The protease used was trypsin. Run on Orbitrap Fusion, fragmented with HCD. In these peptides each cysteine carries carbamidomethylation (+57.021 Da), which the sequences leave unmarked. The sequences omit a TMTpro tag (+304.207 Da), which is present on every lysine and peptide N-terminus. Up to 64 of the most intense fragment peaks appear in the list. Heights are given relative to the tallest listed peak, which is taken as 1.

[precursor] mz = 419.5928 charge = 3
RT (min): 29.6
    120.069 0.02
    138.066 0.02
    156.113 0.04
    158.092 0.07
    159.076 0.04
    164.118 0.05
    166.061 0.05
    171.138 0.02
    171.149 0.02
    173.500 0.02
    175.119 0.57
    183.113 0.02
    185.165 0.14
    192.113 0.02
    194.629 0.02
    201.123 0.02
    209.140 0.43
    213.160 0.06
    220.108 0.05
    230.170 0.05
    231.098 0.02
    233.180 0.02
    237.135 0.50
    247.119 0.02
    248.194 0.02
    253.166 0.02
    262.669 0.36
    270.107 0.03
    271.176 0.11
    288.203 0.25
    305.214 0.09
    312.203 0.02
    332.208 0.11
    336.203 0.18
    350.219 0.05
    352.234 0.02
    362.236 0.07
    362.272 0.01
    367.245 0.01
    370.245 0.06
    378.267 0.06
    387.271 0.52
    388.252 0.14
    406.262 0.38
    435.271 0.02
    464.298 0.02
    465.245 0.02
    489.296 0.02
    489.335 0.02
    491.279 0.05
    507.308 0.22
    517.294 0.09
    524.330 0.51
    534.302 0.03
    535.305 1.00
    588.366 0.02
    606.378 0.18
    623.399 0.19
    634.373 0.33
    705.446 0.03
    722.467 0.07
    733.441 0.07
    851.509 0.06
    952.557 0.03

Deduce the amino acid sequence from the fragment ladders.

The precursor ion (m/z 419.5928, charge 3+) has a neutral mass of 1255.757 Da.

y ions: C-terminus first, starting mass water plus a proton (19.018):
y1 175.119: +156.101 = R
y2 288.203: +113.084 = L/I
y3 387.271: +99.068 = V
y4 524.330: +137.059 = H
y5 623.399: +99.069 = V
y6 722.467: +99.068 = V
y7 851.509: +129.042 = E
End of the y ladder to MH+: 405.25 = T with the terminal +304.21

b series (read from the N-terminus; start 1.007, a proton):
b1 406.262: +405.255 = T with the terminal +304.21
b2 535.305: +129.043 = E
b3 634.373: +99.068 = V
b4 733.441: +99.068 = V

The peptide that matches is TEVVHVIR, with a calculated mass of 1255.757 Da. The ladders do not distinguish L from I.

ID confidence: 99%
Peak annotations: 158.092 y1-17; 175.119 y1; 185.165 VI-28 internal; 209.140 VH-28 internal; 213.160 VI internal; 237.135 VH internal; 262.669 y4^2+; 271.176 y2-17; 288.203 y2; 305.214 cleaved tag; 312.203 y5^2+; 336.203 VVH internal; 350.219 HVI internal; 370.245 y3-17; 378.267 a1; 387.271 y3; 406.262 b1; 435.271 VVHV internal; 465.245 EVVH internal; 507.308 a2; 517.294 b2-18; 524.330 y4; 535.305 b2; 606.378 a3; 623.399 y5; 634.373 b3; 705.446 y6-17; 722.467 y6; 733.441 b4; 851.509 y7